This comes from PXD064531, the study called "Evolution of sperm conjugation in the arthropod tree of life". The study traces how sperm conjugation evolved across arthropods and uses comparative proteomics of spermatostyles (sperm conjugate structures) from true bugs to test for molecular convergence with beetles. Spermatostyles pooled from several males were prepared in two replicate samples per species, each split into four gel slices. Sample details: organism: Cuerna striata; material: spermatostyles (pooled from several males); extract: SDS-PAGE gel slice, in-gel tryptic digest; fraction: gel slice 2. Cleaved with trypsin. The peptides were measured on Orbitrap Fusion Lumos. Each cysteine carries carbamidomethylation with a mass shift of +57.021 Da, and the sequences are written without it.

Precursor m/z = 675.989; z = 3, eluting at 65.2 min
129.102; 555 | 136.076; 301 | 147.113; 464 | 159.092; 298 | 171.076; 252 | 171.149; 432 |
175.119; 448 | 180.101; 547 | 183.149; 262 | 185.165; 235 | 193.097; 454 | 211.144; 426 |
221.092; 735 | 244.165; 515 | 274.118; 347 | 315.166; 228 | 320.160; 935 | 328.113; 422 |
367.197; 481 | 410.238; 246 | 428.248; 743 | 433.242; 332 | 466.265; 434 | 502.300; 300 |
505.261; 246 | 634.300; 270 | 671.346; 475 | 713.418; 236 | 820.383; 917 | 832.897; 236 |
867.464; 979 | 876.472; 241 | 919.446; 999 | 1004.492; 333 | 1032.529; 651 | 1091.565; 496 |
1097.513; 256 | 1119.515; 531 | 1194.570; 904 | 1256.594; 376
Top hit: STEQSWIPDDPVTHTGQK - 90%
Chemical formula: C87H132N24O32 | Share of listed intensity explained: 33% | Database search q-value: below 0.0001 | Observed mass: 2024.945 Da | Order not shown by the fragments: S1-T2, E3-I7, P11-V12, T13-H14, T15-Q17
Explained peaks: [(919.446, "y16^2"), (867.464, "y8"), (1194.570, "y11"), (129.102, "y1-H2O"), (671.346, "y6"), (147.113, "y1"), (328.113, "int PDD"), (433.242, "y4"), (159.092, "imm(W)"), (1097.513, "y10"), (171.076, "b2-H2O"), (315.166, "y3-NH3")]